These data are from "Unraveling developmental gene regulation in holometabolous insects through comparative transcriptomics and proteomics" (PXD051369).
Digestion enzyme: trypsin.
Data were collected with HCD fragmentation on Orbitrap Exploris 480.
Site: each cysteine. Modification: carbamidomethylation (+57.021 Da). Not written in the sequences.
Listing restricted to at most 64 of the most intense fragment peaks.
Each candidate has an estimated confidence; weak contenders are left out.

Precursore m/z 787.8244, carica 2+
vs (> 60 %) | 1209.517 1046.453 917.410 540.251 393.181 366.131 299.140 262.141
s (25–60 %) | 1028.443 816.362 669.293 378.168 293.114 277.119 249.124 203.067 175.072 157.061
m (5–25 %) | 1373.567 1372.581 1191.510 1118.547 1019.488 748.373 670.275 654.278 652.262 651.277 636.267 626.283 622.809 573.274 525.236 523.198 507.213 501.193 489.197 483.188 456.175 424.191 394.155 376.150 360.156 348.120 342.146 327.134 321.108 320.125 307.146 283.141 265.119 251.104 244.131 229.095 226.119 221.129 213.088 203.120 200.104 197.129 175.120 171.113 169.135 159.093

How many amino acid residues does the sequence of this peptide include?
The peptide has 12 residues.

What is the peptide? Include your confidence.
SDYYETFEFMDK
Probability correct: 0.99

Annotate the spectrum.
a2 at 175.072, b2 at 203.067, internal TF-CO at 221.129, y2-H2O at 244.131, internal TF at 249.124, y2 at 262.141, internal YE-CO at 265.119, internal FE at 277.119, internal YE at 293.114, internal YY-CO at 299.140, internal YY at 327.134, b3-H2O at 348.120, internal ETF-H2O at 360.156, b3 at 366.131, internal ETF at 378.168, y3 at 393.181, internal FEF at 424.191, internal YYE at 456.175, internal ETFE at 507.213, internal TFEF at 525.236, y4 at 540.251, y5-H2O at 651.277, y5-NH3 at 652.262, y5 at 669.293, y6 at 816.362, y7 at 917.410, y8-H2O at 1028.443, y8 at 1046.453, y9-H2O at 1191.510, y9 at 1209.517, y10 at 1372.581

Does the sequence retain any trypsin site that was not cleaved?
No, none.

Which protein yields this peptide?
Isocitrate dehydrogenase [NADP] (692823, Q2F681), residues 386 to 397.